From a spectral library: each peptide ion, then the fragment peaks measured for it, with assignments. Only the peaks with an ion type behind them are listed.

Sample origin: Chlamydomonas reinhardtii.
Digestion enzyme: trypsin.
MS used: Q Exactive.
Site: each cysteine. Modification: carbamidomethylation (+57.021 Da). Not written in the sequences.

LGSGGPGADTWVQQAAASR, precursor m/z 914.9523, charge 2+
-----
341.1450  0.030 = PGAD internal
404.2270  0.081 = y4
475.2620  0.057 = y5
508.2570  0.027 = b7-H2O
597.2950  0.038 = b8
603.3300  0.023 = y6
628.2740  0.025 = PGADTW internal
694.3090  0.033 = b9-H2O
712.3290  0.045 = b9
729.3620  0.207 = y14++
731.3760  0.149 = y7
749.3610  0.041 = y15-NH3++
813.3810  0.022 = b10
829.8970  0.075 = y17++
830.4580  0.051 = y8
849.4070  0.027 = y18-H2O++
905.9280  0.041 = precursor-H2O++
906.4430  0.061 = precursor-NH3++
1232.6040  0.047 = y11
1828.8910  1.000 = precursor
-----
Confidence in the match: very strong

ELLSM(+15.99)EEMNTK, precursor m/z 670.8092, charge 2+
-----
345.1770  0.251 = y3-NH3
356.2180  0.447 = b3
443.2500  0.720 = b4
549.7400  0.614 = y9++
622.2800  0.614 = y5
661.8030  1.000 = precursor-H2O++
751.3360  0.441 = y6
985.4020  0.307 = y8
1098.4930  0.112 = y9
-----
Confidence in the match: very strong